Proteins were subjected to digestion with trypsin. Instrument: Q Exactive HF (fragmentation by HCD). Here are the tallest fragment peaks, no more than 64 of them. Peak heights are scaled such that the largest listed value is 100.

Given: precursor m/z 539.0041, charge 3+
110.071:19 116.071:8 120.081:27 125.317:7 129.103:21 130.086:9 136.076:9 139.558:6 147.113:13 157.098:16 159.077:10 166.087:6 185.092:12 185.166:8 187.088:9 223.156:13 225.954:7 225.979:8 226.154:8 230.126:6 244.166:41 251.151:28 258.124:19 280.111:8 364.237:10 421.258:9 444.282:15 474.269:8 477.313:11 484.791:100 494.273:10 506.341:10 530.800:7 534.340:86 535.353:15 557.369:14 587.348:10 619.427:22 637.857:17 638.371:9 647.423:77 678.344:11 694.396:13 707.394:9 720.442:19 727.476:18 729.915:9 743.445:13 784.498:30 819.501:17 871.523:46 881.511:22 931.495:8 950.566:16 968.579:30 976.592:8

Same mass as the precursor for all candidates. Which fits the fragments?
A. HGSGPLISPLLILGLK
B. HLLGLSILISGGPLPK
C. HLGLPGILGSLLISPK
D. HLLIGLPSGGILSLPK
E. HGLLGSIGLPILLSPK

D, sequence HLLIGLPSGGILSLPK.

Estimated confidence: 0.99
Fragment annotation:
110.071 → immonium H
129.103 → y1-H2O
130.086 → y1-NH3
147.113 → y1
157.098 → internal PS-CO
185.092 → internal PS
223.156 → a2
226.154 → y2-H2O
244.166 → y2
251.151 → b2
364.237 → b3
444.282 → y4
477.313 → b4
484.791 → y10^2
534.340 → b5
557.369 → y5
619.427 → a6
647.423 → b6
727.476 → y7
784.498 → y8
871.523 → y9
950.566 → y10-H2O
968.579 → y10